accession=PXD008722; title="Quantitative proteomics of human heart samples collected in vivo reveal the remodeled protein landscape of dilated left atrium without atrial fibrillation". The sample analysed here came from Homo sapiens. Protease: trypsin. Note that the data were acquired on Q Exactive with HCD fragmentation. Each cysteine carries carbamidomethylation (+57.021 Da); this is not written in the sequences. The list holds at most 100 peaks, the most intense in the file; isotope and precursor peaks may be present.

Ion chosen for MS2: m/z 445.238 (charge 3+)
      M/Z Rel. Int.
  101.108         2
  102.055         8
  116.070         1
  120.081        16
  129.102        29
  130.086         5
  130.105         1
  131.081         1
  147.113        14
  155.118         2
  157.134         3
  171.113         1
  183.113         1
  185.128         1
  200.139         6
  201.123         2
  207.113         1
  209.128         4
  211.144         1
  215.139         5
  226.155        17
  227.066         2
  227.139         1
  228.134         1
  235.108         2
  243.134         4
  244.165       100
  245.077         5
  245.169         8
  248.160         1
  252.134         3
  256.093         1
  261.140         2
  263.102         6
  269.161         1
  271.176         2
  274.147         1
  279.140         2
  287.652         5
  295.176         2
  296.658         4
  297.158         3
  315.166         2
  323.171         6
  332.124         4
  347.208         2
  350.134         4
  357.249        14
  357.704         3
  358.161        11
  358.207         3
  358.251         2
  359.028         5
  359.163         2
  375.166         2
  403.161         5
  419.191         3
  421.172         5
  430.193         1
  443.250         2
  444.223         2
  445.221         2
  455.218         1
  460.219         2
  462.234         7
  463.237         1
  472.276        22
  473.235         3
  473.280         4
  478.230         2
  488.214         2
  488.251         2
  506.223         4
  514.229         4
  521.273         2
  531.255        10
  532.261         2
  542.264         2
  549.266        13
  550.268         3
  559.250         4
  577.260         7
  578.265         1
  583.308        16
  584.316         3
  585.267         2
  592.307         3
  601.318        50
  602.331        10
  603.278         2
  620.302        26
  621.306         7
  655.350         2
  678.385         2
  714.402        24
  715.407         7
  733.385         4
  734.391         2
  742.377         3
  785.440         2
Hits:
1) AKFDSALEDLPK [99%]
Modifications: none; Chemical formula: C60H96N14O20; Share of listed intensity explained: 79%; Bond coverage: 10 of 11; Protein's organism: Homo sapiens; Measured neutral mass: 1332.692 Da; Stretches of unproven order: A1-K2
Assignments:
- 101.108: immonium K
- 102.055: immonium E
- 120.081: immonium F
- 129.102: y1-H2O
- 130.086: y1-NH3
- 130.105: y1-H2O isotope
- 147.113: y1
- 157.134: int AL-CO
- 183.113: b2-NH3
- 185.128: int AL
- 200.139: b2
- 211.144: int LP
- 215.139: int LE-CO
- 226.155: y2-H2O
- 227.066: int ED-H2O
- 227.139: y2-NH3
- 235.108: int FD-CO
- 243.134: int LE
- 244.165: y2
- 245.077: int ED
- 245.169: y2 isotope
- 263.102: int FD
- 332.124: int FDS-H2O
- 347.208: b3
- 350.134: int FDS
- 357.249: y3
- 357.704: y6++
- 358.161: int LED
- 421.172: int FDSA
- 462.234: b4
- 463.237: b4 isotope
- 472.276: y4
- 473.280: y4 isotope
- 478.230: int KFDS
- 521.273: a5
- 531.255: b5-H2O
- 532.261: b5-H2O isotope
- 549.266: b5
- 550.268: b5 isotope
- 583.308: y5-H2O
- 584.316: y5-H2O isotope
- 592.307: a6
- 601.318: y5
- 603.278: b6-NH3
- 620.302: b6
- 621.306: b6 isotope
- 714.402: y6
- 715.407: y6 isotope
- 733.385: b7
- 734.391: b7 isotope
- 785.440: y7